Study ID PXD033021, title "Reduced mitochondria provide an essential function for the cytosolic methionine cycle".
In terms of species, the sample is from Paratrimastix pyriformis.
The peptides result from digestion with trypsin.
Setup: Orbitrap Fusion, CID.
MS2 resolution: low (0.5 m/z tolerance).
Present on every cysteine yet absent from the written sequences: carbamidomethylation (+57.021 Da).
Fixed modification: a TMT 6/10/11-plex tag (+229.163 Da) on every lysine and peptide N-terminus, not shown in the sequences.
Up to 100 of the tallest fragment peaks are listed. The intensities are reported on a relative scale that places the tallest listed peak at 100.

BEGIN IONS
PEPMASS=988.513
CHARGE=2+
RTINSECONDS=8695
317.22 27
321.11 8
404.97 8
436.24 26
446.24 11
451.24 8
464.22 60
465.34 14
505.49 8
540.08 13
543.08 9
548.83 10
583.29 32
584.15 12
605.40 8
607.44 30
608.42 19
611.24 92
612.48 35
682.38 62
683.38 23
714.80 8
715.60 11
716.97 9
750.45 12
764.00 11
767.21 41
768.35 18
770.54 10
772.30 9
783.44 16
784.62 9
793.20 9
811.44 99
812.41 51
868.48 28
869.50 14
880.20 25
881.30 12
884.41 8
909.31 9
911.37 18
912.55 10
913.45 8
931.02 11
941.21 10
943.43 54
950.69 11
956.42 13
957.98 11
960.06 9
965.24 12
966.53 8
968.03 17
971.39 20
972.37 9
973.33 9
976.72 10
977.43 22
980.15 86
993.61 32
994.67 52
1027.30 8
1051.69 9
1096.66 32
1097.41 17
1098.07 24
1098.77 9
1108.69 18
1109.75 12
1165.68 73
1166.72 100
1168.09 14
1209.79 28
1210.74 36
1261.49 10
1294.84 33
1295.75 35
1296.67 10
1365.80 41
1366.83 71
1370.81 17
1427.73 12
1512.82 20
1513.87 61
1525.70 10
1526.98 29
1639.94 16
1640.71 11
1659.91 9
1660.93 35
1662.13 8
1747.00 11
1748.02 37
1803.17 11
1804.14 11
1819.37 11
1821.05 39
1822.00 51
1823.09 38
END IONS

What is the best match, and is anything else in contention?
  SFFAEGDLICGVIYR [0.99]

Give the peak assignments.
y3	451.24
y5	607.44
y6	767.21
y8	993.61
y9	1108.69
y10	1165.68
y11	1294.84
y12	1365.80
y13	1512.82
y14	1659.91
b1	317.22
b2	464.22
b3	611.24
b4	682.38
b5	811.44
b6	868.48
b8	1096.66
b9	1209.79
b9++	605.40
b12	1525.70
y2-NH3	321.11
y6-NH3	750.45
b2-H2O	446.24
b7-NH3	966.53
a2	436.24
a5	783.44
a3 or y10++	583.29
b2 iso1	465.34
b4 iso1	683.38
y6 iso1	768.35
b5 iso1	812.41
b6 iso1	869.50
y9 iso1	1109.75

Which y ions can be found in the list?
y3, y5, y6, y8, y9, y10, y11, y12, y13 and y14.

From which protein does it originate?
Exosome complex exonuclease RRP4 (PAPYR_5667, A0ABQ8UGW2), residues 112 to 126.

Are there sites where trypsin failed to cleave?
None were missed.

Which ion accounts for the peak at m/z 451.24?
The signal at m/z 451.24 is annotated y3: the last 3 residues (IYR), charge 1+.